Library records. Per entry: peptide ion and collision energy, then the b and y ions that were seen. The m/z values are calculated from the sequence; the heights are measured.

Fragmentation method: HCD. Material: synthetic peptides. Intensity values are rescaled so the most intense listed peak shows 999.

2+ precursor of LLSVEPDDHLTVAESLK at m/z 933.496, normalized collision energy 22
147.1128	40	y1
227.1754	110	b2
314.2074	80	b3
347.2289	120	y3
413.2758	60	b4
476.2715	40	y4
542.3184	290	b5
547.3086	140	y5
646.3770	30	y6
662.8408	340	y12²⁺
727.3621	150	y13²⁺
747.4247	60	y7
754.3981	30	b7
760.3856	30	b14²⁺
776.8963	170	y14²⁺
803.9016	30	b15²⁺
820.4123	809	y15²⁺
860.5088	60	y8
869.4251	50	b8
876.9543	70	y16²⁺
997.5677	70	y9
1112.5946	60	y10
1119.5681	40	b10
1220.6157	40	b11
1319.6842	70	b12
1324.6743	999	y12
1453.7169	200	y13
1519.7639	70	b14
1552.7853	40	y14
1639.8174	60	y15

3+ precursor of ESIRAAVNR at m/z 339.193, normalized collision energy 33
175.1190	840	y1
289.1619	666	y2
343.7065	652	y6²⁺
388.2303	999	y3
400.2485	275	y7²⁺
443.7645	376	y8²⁺
459.2674	362	y4
530.3045	449	y5

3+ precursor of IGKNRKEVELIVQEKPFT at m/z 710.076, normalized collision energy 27
120.0655	65	y1
267.1339	43	y2
364.1867	413	y3
375.1951	22	y6²⁺
413.7483	65	b7²⁺
424.7292	65	y7²⁺
463.2825	152	b8²⁺
492.2816	109	y4
527.8038	413	b9²⁺
584.3458	934	b10²⁺
621.3243	152	y5
640.8879	999	b11²⁺
690.4221	456	b12²⁺
749.3828	217	y6
754.4514	174	b13²⁺
818.9727	195	b14²⁺
826.4894	43	b7
848.4512	391	y7
883.0201	195	b15²⁺
925.5578	43	b8
961.5353	109	y8
1005.0807	43	b17²⁺
1008.0678	22	y17²⁺
1054.6003	87	b9
1074.6194	43	y9
1167.6844	65	b10
1280.7686	65	b11
1379.8369	43	b12

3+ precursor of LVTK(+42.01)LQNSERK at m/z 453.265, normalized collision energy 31
147.1128	210	y1
213.1598	230	b2
303.2139	100	y2
432.2565	40	y3
437.7407	130	y7²⁺
519.2885	170	y4
522.7935	300	y8²⁺
573.3173	999	y9²⁺
622.8515	270	y10²⁺
633.3315	370	y5
761.3900	420	y6
874.4741	759	y7

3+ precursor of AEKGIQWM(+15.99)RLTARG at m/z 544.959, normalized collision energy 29
201.0870	194	b2
386.2034	55	b4
499.2875	28	b5
503.7662	83	y8²⁺
567.7955	194	y9²⁺
624.3375	111	y10²⁺
652.8483	999	y11²⁺
716.8957	444	y12²⁺

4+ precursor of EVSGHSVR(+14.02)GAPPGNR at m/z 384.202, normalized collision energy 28
175.1190	180	y1
222.1217	30	y4²⁺
270.6481	110	y5²⁺
289.1619	130	y2
346.1833	879	y3
387.8794	380	y11³⁺
406.8865	140	y12³⁺
435.8972	539	y13³⁺
443.2361	999	y4
468.9200	30	y14³⁺
469.2700	150	y9²⁺
497.7569	30	b10²⁺
512.7859	799	y10²⁺
540.2889	160	y5
581.3154	140	y11²⁺
609.8262	40	y12²⁺
653.3422	80	y13²⁺
668.3475	80	y7

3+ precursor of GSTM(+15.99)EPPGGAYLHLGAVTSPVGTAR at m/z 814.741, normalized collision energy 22
393.1439	30	b4
522.1865	170	b5
600.3464	20	y6
619.2392	20	b6
633.3517	20	y13²⁺
687.3784	20	y7
714.3348	20	b14²⁺
771.4254	20	y15²⁺
778.3641	30	b16²⁺
788.4261	50	y8
806.9439	20	y16²⁺
827.8983	50	b17²⁺
835.4547	10	y17²⁺
863.9654	20	y18²⁺
878.4222	20	b18²⁺
912.4918	100	y19²⁺
961.0181	999	y20²⁺
1015.5531	30	y11
1025.5394	120	y21²⁺
1099.0571	20	y22²⁺

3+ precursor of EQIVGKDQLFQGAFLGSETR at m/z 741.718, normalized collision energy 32
175.1190	110	y1
258.1085	519	b2
276.1666	250	y2
371.1925	220	b3
405.2092	50	y3
440.7298	20	y8²⁺
470.2609	50	b4
492.2412	110	y4
506.2771	10	b9²⁺
549.2627	929	y5
662.3468	549	y6
663.3461	230	y12²⁺
672.3513	80	b12²⁺
770.4043	40	b7
809.4152	619	y7
848.9363	20	y15²⁺
866.4568	30	b16²⁺
877.4470	170	y16²⁺
880.4523	340	y8
898.4629	60	b8
926.9813	150	y17²⁺
937.4738	999	y9
983.5233	100	y18²⁺
1011.5469	110	b9
1065.5323	380	y10
1158.6154	40	b10
1212.6007	220	y11
1325.6848	20	y12
1453.7434	20	y13
1568.7704	20	y14